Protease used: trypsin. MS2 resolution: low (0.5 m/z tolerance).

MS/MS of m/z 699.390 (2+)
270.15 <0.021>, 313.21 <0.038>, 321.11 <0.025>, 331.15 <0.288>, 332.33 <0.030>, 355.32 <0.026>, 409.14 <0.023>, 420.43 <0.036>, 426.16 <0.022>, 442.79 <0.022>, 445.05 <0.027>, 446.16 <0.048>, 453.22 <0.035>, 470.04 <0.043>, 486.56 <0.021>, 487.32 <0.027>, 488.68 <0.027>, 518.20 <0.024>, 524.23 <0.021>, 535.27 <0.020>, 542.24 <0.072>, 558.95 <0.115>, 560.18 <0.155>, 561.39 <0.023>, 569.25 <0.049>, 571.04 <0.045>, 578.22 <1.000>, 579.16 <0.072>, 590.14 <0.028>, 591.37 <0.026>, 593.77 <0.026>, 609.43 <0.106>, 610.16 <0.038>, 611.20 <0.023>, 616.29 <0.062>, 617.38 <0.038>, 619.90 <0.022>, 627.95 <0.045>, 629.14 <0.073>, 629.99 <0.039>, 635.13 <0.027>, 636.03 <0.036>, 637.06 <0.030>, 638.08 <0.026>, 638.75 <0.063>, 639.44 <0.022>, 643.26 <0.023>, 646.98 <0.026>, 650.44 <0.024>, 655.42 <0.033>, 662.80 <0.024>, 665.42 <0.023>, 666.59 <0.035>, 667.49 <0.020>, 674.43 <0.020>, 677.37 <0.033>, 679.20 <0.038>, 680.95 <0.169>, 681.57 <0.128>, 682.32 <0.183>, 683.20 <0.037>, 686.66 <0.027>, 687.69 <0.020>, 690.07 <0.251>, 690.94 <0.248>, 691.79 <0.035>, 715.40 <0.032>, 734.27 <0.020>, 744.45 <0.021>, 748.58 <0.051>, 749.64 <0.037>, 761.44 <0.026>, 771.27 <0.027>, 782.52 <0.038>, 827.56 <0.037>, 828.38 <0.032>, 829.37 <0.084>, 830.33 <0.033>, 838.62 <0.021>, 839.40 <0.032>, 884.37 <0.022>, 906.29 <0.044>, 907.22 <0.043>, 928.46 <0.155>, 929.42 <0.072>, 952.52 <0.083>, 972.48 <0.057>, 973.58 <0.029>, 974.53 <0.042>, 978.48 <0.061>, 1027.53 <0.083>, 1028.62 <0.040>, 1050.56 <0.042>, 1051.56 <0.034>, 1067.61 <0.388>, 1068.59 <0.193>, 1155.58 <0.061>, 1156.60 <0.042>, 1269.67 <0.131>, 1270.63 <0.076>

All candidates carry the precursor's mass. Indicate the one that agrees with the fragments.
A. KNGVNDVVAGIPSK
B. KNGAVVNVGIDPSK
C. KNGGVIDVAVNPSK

Selected: B, KNGAVVNVGIDPSK.

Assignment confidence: 99%
Interpreted peaks:
mz,ion
331.15,y3
446.16,y4
453.22,b5-17
542.24,y5-17
569.25,b6
578.22,y12^2
616.29,y6
665.42,b7-18
690.07,precursor-18^2
715.40,y7
782.52,b8
829.37,y8
830.33,y8+i
839.40,b9
928.46,y9
929.42,y9+i
952.52,b10
1027.53,y10
1028.62,y10+i
1050.56,b11-17
1051.56,b11-17+i
1067.61,b11
1068.59,b11+i
1155.58,y12
1156.60,y12+i
1269.67,y13
1270.63,y13+i